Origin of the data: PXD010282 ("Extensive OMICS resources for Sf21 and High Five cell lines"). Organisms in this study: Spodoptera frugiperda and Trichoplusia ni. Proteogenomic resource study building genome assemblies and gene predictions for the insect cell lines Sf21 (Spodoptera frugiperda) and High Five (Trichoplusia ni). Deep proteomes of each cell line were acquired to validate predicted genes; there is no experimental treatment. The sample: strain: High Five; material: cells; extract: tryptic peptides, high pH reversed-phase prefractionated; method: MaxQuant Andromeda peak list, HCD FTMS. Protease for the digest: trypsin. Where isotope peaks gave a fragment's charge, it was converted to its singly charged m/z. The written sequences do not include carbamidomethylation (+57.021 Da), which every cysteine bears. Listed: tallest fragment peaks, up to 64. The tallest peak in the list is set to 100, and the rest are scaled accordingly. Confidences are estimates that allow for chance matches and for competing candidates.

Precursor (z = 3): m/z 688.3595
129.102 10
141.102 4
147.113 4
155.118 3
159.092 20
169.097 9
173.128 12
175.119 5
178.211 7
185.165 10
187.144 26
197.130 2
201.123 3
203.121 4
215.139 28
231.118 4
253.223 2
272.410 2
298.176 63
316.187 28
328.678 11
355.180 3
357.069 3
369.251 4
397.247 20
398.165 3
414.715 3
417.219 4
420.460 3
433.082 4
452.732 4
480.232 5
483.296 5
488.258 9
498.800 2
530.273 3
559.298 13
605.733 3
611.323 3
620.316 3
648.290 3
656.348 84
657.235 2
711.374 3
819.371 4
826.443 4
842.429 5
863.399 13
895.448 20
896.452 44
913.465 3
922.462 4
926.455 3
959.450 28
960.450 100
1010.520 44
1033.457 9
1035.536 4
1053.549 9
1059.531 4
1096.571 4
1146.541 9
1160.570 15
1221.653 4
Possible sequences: {"TGKPVPEGSSLPAWPAAGANR": "90%"}
Mods: none
Theoretical neutral mass: 2062.0596 Da
Bonds covered: 9 of 20
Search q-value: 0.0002
Protein's organism: Trichoplusia ni
Observed mass: 2062.057 Da
Order taken from the database: T1-V5, P6-L11, G18-N20
Fragment matches:
  175.119 y1
  417.219 y4
  488.258 y5
  559.298 y6
  656.348 y7
  328.678 y7^2+
  842.429 y8
  913.465 y9
  1010.520 y10
  483.296 b5
  1053.549 b11
  1221.653 b13
  611.323 b13^2+
  896.452 y9-NH3
  922.462 b10-H2O
  1035.536 b11-H2O
  298.176 int(SLP)
  355.180 int(PAW)
  159.092 imm(W)